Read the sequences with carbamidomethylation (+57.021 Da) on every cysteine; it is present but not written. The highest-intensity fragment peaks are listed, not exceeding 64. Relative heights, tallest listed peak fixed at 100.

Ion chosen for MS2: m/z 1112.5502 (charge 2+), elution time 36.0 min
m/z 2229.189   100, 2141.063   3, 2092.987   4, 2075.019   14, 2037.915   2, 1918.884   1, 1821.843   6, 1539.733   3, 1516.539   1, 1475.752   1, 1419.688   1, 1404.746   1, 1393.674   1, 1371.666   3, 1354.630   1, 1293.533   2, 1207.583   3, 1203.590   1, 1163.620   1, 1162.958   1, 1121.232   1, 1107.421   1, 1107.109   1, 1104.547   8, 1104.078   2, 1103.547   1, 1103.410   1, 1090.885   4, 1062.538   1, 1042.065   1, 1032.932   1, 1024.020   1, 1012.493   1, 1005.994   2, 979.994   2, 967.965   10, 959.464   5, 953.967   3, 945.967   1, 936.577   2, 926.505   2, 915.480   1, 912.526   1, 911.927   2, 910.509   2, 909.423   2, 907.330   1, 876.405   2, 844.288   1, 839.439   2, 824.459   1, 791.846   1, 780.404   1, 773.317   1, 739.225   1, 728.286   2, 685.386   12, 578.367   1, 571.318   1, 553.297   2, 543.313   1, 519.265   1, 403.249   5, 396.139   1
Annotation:
- 403.25: y4
- 685.39: y7 +PNA
- 571.32: b6
- 926.51: b10
- 1539.73: b15
- 1821.84: b18 +PNA
- 967.97: b19^2+ +L
- 2092.99: b21 +SA
- 1475.75: y15-CH4SO
- 553.30: b6-H2O
- 959.46: b19-NH3^2+
- 2075.02: b21-H2O
- 543.31: a6
- 1103.55: prec-H2O^2+
Candidates, best first: {"VADALTNAVAHVDDM[Oxidation]PNALSAL": "65%", "VADALTNAVAH[Oxidation]VDDMPNALSAL": "5%", "none of these": "30%"}

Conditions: The sample under study is from Homo sapiens. Digestion of the proteins employed trypsin. The instrument in this experiment was maXis.